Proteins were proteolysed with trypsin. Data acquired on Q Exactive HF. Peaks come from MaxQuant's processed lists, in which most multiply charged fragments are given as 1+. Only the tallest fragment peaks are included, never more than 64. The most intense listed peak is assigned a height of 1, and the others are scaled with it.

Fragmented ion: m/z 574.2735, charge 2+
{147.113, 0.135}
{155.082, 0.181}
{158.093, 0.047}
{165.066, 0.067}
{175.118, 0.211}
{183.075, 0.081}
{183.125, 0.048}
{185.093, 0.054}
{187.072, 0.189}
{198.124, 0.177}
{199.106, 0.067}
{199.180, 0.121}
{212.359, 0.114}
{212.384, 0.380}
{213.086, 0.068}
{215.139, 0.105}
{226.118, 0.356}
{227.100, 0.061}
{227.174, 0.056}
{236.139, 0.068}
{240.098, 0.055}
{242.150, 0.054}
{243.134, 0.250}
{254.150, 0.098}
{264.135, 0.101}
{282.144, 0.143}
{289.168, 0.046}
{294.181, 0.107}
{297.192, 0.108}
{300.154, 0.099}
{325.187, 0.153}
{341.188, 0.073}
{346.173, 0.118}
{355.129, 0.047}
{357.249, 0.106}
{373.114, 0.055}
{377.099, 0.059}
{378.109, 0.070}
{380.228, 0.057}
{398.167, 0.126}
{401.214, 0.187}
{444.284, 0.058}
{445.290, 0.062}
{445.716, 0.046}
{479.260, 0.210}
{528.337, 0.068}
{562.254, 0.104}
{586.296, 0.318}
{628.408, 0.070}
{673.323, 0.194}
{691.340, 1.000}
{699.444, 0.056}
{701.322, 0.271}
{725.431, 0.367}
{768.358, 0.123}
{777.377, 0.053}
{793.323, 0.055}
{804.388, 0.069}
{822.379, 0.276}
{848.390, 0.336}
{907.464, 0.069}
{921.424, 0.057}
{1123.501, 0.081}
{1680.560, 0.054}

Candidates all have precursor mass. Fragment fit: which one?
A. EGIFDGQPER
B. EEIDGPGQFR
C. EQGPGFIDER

The answer is EGIFDGQPER, option A.

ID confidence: very high
Annotated peaks: 848.390 -> y7 | 586.296 -> y5 | 701.322 -> y6 | 175.118 -> y1 | 187.072 -> b2 | 401.214 -> y3 | 282.144 -> b3-H2O | 398.167 -> int(DGQP) | 562.254 -> b5 | 300.154 -> b3 | 158.093 -> y1-NH3